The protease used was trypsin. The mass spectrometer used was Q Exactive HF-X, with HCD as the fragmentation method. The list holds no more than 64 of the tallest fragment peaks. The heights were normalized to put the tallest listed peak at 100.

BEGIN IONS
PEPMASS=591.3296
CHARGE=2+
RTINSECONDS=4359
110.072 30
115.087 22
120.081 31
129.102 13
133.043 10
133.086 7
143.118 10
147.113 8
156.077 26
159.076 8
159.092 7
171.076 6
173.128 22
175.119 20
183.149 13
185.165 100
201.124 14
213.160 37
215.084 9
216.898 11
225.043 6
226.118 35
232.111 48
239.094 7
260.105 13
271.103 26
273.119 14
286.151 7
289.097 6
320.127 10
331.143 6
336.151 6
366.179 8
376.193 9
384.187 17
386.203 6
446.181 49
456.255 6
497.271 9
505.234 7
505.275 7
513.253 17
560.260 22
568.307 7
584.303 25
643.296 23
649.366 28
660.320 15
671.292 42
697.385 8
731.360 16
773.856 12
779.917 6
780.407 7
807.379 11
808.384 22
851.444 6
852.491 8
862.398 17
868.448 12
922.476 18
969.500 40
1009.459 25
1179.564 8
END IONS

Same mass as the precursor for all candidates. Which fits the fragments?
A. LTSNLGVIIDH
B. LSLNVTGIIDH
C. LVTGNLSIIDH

It's C: LVTGNLSIIDH.

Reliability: 0.99
Peak assignments: 110.072 = Imm-H; 156.077 = y1; 185.165 = a2; 213.160 = b2; 271.103 = y2; 273.119 = int(TGN); 366.179 = y3-H2O; 384.187 = y3; 386.203 = int(TGNL); 497.271 = y4; 584.303 = y5; 697.385 = y6; 868.448 = y8; 969.500 = y9